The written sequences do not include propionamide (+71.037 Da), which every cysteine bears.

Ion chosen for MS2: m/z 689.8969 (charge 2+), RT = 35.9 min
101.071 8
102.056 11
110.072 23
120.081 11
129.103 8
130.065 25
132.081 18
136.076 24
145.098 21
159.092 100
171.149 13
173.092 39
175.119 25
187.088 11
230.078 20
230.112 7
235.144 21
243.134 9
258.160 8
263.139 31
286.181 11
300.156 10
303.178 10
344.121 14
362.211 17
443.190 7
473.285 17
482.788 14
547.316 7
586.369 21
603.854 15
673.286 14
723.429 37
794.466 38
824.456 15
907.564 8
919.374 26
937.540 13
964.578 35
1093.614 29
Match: TALEGLAHLAVQR
ID confidence: 99%
Mods: none | Mass error: +4.6 ppm | Intensity explained: 48% | Cleavages seen: 9 of 12 | Measured neutral mass: 1377.779 Da
Marked peaks:
- 101.071: Q immonium
- 102.056: E immonium
- 110.072: H immonium
- 145.098: a2
- 173.092: b2
- 175.119: y1
- 243.134: int(LE)
- 286.181: b3
- 300.156: int(LEG)
- 303.178: y2
- 473.285: y4
- 482.788: y9 2+
- 547.316: y10 2+
- 586.369: y5
- 603.854: y11 2+
- 723.429: y6
- 794.466: y7
- 964.578: y9
- 1093.614: y10
Looks chimeric with: NDNVIFSATGITK, 2+, precursor 690.36. Ions: b2 230.078, b3 344.121, b4 443.190, y8 824.456, y9 937.540

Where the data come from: Protease used: trypsin. Instrument used: Q Exactive.